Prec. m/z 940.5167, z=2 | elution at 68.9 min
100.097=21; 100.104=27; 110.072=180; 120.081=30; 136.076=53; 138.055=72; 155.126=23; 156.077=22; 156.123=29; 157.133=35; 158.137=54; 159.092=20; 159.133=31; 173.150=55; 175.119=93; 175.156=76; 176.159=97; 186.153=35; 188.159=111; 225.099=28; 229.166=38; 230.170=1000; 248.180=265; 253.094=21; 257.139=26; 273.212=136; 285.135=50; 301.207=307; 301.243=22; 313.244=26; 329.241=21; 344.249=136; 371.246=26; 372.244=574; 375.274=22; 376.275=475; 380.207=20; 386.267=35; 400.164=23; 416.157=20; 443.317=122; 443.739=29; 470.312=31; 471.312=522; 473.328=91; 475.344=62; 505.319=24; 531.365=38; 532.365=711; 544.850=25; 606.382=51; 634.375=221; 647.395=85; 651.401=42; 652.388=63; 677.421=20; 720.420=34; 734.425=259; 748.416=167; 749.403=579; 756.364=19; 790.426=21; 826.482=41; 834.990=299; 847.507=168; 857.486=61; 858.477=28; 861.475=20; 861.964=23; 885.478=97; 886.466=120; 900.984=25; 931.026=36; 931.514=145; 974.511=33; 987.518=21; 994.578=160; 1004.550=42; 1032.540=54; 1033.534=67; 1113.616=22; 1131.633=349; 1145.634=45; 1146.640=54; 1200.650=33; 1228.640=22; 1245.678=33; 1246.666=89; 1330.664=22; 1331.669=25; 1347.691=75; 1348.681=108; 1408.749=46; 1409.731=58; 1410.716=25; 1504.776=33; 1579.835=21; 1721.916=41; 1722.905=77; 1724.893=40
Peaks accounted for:
mz,ion
376.275,y1
475.344,y2
532.365,y3
647.395,y4
734.425,y5
847.507,y6
994.578,y7
1131.633,y8
1246.666,y9
1409.731,y10
1579.835,y12
790.426,y12²⁺
301.207,b1
372.244,b2
471.312,b3
634.375,b4
749.403,b5
886.466,b6
443.739,b6²⁺
1033.534,b7
1348.681,b10
1504.776,b12
1113.616,y8-H2O
1228.640,y9-H2O
1330.664,b10-H2O
273.212,a1
344.249,a2
443.317,a3
606.382,a4
931.514,precursor-H2O²⁺
225.099,N[+0.9840]H-CO internal
253.094,N[+0.9840]H internal
257.139,HF-CO internal
285.135,HF internal
400.164,N[+0.9840]HF internal
416.157,YN[+0.9840]H internal
110.072,H immonium
120.081,F immonium
136.076,Y immonium
230.170,tag ion
1331.669,b10-H2O M+1
Sequence: [+229.1629]-AAVYN[+0.9840]HFISDGVK[+229.1629]
How sure: firm
Formula: C81[13C]8H136N18[15N]2O24
Calculated mass: 1879.0245 Da
Backbone bonds with an ion: 12 of 12
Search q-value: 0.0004
Source protein: Complement C3 (C3, Q2UVX4)
Observed mass: 1879.019 Da
Order not shown by the fragments: none

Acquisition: Species: Bos taurus. Naturally occurring bovine mastitis was studied by quantifying milk and serum proteome changes in healthy cows, cows with subclinical mastitis and cows with clinical mastitis. Samples from individual cows were TMT sixplex labelled together with a pooled internal standard and analysed by shotgun LC-MS/MS; these runs are the serum sets. Conditions of this sample: material: serum. Protein digestion was performed with trypsin. Instrument for these spectra: Q Exactive.